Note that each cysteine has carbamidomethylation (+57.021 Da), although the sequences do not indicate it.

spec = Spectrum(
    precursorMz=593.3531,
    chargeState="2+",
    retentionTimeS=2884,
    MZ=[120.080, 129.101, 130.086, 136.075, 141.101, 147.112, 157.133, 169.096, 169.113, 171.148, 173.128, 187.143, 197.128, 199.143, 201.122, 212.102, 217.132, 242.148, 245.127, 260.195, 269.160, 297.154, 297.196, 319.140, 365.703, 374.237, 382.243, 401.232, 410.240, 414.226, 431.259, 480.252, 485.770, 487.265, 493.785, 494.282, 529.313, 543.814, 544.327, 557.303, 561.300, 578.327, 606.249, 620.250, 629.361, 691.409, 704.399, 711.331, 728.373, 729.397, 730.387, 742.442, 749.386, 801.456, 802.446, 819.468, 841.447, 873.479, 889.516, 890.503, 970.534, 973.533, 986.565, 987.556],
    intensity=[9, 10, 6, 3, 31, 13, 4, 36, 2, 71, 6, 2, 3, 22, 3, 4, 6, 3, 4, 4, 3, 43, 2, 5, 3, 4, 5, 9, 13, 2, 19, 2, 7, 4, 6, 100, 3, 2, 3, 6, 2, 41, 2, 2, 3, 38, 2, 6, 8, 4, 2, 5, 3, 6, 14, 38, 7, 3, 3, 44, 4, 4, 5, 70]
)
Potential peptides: {"VVPAQIFGNLK": "99%"}
Formula: C56H92N14O14 | Calculated monoisotopic mass: 1184.6917 Da | Mass error: -0.1 ppm | Protein: Pre-mRNA-splicing factor SYF1 (syf-1, P91175) | Position in protein: 837-847 | Measured neutral mass: 1184.692 Da | Order not fixed by the main ion series: none
Ion assignments: 120.08 immonium F, 129.10 y(1)-H2O, 130.09 y(1)-NH3, 141.10 int(PA-CO), 147.11 y(1), 169.10 int(PA), 171.15 a(2), 197.13 int(VP), 199.14 b(2), 242.15 int(QI), 260.20 y(2), 297.15 int(PAQ), 319.14 int(FGN), 374.24 y(3), 410.24 y(7)++, 431.26 y(4), 485.77 y(9)-NH3++, 494.28 y(9)++, 543.81 y(10)++, 557.30 int(PAQIF), 561.30 y(5)-NH3, 578.33 y(5), 691.41 y(6), 802.45 y(7)-NH3, 819.47 y(7), 873.48 y(8)-NH3, 890.50 y(8), 970.53 y(9)-NH3, 987.56 y(9)

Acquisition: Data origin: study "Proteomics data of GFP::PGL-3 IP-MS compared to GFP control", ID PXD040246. Origin (species): Caenorhabditis elegans. Recorded for this sample: material: embryos; treatment: heat stress (26 °C); extract: GFP-Trap immunoprecipitation. Digestion was done with trypsin. Instrument and fragmentation method: Orbitrap Exploris 480, HCD.